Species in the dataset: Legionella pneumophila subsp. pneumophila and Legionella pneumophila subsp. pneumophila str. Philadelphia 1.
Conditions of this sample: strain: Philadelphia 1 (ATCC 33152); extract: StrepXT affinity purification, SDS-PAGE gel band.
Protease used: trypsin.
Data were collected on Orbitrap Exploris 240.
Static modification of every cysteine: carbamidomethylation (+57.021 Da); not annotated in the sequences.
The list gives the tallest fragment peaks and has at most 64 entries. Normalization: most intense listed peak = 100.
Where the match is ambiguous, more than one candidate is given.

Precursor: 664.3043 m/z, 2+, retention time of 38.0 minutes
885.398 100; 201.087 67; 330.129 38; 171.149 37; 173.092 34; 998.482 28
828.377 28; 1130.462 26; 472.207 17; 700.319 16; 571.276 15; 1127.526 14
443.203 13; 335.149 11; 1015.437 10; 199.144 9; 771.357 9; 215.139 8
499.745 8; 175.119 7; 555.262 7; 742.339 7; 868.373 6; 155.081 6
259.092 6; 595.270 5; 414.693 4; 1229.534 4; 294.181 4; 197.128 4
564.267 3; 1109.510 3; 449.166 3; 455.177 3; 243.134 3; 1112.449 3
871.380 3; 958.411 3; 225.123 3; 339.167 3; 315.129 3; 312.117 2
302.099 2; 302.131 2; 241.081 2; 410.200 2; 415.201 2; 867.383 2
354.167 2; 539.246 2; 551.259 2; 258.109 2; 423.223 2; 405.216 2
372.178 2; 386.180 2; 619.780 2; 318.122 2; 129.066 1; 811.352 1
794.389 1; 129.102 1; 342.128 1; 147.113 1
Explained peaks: y1 (175.12) | y2 (335.15) | y3 (472.21) | y4 (571.28) | y5 (700.32) | y6 (771.36) | y6++ (386.18) | y7 (828.38) | y7++ (414.69) | y8 (885.40) | y8++ (443.20) | y9 (998.48) | y9++ (499.75) | y10 (1127.53) | y10++ (564.27) | b2 (201.09) | b3 (330.13) | y2-NH3 (318.12) | y3-NH3 (455.18) | y7-NH3 (811.35) | y8-H2O (867.38) | y8-NH3 (868.37) | y10-H2O (1109.51) | y10-H2O++ (555.26) | y11-H2O++ (619.78) | b3-H2O (312.12) | b6-H2O (539.25) | a2 (173.09) | a3 (302.13) | internal GA (129.07) | internal EL-CO (215.14) | internal EL-H2O (225.12) | internal EE-H2O (241.08) | internal EL (243.13) | internal GAE (258.11) | internal EE (259.09) | internal GGAE (315.13) | internal EEL-H2O (354.17) | internal EEL (372.18)
Putative peptide: AEELGGAEVHCR
Confidence: 99%
Modifications: only the fixed ones | Precursor error: -3.5 ppm | Cleavages seen: 10 of 11 | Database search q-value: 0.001 | Protein match: Propionyl CoA carboxylase beta subunit (lpg1827, Q5ZUH1) | Protein's organism: Legionella pneumophila | Neutral mass: 1326.594 Da | Termini: one end was not made by the enzyme | Order not fixed by the main ion series: A1-E2